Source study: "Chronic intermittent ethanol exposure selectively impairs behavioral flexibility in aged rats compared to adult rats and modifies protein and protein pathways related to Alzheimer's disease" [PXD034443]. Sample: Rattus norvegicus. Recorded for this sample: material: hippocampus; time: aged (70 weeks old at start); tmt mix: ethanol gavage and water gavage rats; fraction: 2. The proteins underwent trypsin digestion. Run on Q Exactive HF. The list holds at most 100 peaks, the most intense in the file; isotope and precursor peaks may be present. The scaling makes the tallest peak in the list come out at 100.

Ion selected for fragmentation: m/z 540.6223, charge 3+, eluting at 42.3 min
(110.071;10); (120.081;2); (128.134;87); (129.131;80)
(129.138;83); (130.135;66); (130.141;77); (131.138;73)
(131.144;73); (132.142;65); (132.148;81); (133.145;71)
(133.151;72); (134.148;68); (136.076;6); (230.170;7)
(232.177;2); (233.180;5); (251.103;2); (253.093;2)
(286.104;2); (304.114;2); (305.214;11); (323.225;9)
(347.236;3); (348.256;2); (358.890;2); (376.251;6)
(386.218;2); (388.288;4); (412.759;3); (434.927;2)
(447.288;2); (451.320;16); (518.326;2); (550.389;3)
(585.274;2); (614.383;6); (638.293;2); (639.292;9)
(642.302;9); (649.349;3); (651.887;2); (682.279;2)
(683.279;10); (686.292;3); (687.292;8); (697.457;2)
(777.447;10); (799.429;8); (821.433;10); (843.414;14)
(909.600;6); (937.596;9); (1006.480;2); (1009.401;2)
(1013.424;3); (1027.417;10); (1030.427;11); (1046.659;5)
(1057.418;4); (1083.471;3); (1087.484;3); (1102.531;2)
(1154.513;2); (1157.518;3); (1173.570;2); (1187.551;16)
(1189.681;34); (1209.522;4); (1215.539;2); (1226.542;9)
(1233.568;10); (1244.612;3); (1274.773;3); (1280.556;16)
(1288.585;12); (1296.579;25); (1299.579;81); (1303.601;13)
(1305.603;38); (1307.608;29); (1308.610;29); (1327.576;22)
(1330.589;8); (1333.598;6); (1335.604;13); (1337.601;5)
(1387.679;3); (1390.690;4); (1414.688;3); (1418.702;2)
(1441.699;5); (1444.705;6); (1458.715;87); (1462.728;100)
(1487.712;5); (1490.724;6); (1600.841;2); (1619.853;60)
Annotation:
- y1+ +K(tmtpro), 451.320
- y2+ +Y, 614.383
- y3+ +Y, 777.447
- y6+ +STD(na), 1102.531
- y7+ +A, 1173.570
- y8+ +A, 1244.612
- b1+ +(tmtpro)-A, 376.251
- b2+ +A, 447.288
- b3+ +A, 518.326
- b6+ +STD(na), 843.414
- b7+ +Y, 1006.480
- a1+, 348.256
- precursor+, 1619.853
- imm. Y, 136.076
- intact tag, 305.214
- tag reporter, 128.134
- tag reporter, 129.131
- tag reporter, 129.138
- tag reporter, 130.135
- tag reporter, 130.141
- tag reporter, 131.138
- tag reporter, 131.144
- tag reporter, 132.142
- tag reporter, 132.148
- tag reporter, 133.145
- tag reporter, 133.151
- tag reporter, 134.148
Best hit: (tmtpro)-AAASTDYYK(tmtpro), carrying a sodium ion in place of a proton (+21.982 Da) at an undetermined site, 40%